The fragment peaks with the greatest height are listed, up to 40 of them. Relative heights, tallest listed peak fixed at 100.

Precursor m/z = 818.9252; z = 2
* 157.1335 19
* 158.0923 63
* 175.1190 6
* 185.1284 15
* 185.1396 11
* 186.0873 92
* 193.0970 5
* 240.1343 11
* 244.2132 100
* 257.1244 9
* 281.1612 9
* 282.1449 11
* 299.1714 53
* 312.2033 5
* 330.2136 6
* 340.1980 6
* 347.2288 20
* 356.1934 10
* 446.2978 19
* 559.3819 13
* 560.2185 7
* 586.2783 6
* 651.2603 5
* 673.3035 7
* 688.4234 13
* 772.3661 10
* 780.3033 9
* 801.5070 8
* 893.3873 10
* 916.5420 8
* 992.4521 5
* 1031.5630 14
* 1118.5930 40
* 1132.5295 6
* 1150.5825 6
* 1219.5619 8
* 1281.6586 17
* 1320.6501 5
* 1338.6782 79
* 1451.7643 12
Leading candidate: NAIGYSDDIEIVSIK
ID confidence: 99%
Close rivals: n/a
Modifications: none
Precursor mass error: +0.2 ppm
Matched intensity: 68%
Bond coverage: 11 of 14
Observed mass: 1635.836 Da
Assigned peaks:
157.1335  AI-CO internal
158.0923  a2
185.1284  AI internal
186.0873  b2
281.1612  b3-H2O
282.1449  b3-NH3
299.1714  b3
347.2288  y3
356.1934  b4
446.2978  y4
559.3819  y5
688.4234  y6
801.5070  y7
916.5420  y8
1031.5630  y9
1118.5930  y10
1281.6586  y11
1338.6782  y12
1451.7643  y13

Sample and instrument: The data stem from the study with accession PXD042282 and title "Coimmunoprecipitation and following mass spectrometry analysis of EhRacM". Species: Entamoeba histolytica HM-1:IMSS. Peptides were generated by digestion with trypsin. The data come from Orbitrap Fusion Lumos.